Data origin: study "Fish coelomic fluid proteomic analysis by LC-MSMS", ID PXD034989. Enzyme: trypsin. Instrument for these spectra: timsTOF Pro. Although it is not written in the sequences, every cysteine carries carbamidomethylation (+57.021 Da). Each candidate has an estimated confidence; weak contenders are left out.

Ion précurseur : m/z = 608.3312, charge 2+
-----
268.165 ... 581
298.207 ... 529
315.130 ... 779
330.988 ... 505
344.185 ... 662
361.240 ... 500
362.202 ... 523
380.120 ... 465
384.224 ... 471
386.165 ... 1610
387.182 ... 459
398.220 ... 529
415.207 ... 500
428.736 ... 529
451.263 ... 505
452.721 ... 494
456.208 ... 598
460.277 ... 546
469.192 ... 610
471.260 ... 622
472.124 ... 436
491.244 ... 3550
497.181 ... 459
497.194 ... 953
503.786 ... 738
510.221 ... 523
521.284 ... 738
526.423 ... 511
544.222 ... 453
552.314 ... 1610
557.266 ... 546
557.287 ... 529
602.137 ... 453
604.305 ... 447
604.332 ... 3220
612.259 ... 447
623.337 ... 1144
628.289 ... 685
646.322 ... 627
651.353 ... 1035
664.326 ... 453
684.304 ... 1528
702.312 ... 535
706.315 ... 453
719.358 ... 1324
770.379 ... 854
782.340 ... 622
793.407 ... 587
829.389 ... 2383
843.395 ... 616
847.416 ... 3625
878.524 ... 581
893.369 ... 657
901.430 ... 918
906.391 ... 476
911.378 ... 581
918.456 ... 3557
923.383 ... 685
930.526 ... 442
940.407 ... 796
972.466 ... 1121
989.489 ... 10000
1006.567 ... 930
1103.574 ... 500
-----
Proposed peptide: IIAAQDIEQSK
ID confidence: very high, 99%
Elemental formula: C52H90N14O19
Monoisotopic mass: 1214.6507 Da
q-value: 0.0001
Neutral mass: 1214.648 Da
Peak identities: 298.207 is b3, 315.130 is int. AQD, 362.202 is y3, 384.224 is int. IAAQ, 386.165 is int. AAQD, 415.207 is y7-H2O++, 491.244 is y4, 604.332 is y5, 719.358 is y6, 847.416 is y7, 901.430 is y8-NH3, 918.456 is y8, 972.466 is y9-NH3, 989.489 is y9